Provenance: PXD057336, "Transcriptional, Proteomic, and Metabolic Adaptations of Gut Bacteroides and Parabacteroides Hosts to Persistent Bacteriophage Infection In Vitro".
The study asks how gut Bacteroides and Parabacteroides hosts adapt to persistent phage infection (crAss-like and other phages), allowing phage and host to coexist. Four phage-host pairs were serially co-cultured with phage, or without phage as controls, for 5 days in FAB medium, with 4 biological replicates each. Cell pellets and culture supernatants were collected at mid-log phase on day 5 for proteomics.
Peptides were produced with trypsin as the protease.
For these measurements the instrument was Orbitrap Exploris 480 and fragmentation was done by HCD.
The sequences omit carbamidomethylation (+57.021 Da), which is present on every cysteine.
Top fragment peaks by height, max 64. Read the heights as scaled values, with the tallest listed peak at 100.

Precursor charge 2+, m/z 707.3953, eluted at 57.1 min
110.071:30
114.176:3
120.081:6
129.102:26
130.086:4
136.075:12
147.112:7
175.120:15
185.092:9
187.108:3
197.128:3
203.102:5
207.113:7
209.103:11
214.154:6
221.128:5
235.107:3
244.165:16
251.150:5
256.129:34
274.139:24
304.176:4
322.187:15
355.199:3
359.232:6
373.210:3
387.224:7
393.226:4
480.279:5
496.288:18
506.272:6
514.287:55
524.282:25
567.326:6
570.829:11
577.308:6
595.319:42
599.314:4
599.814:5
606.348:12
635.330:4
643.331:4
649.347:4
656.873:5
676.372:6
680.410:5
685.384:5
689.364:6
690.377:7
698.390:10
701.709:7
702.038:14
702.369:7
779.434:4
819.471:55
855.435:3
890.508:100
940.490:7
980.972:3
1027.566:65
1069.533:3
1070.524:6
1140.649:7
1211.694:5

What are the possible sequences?
TTALHAIPSYAIR
Chance of being right: 99%
Alternative assignments: none

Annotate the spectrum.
{"Imm-H": 110.071, "Imm-Y": 136.075, "y1": 175.120, "b2-H2O": 185.092, "b2": 203.102, "int YA-CO": 207.113, "int HA": 209.103, "int YA": 235.107, "int LH": 251.150, "b3-H2O": 256.129, "b3": 274.139, "int ALH": 322.187, "b4": 387.224, "int ALHA": 393.226, "a5": 496.288, "b5-H2O": 506.272, "y9^2": 514.287, "b5": 524.282, "a6": 567.326, "y10^2": 570.829, "b6-H2O": 577.308, "b6": 595.319, "y11^2": 606.348, "y12^2": 656.873, "y6-NH3": 689.364, "p-H2O^2": 698.390, "y7": 819.471, "y8": 890.508, "y9": 1027.566, "y10": 1140.649, "y11": 1211.694}

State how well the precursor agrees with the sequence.
Expected m/z 707.3961; deviation -1.1 ppm.

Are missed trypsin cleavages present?
There are none.

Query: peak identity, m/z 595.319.
m/z 595.319 corresponds to b6, i.e. the first 6 residues (TTALHA), charge 1+.

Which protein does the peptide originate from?
Phenylacetate-coenzyme A ligase (BT_0428, Q8AAN6, Bacteroides thetaiotaomicron), residues 178 to 190 (shared; other genes: 14).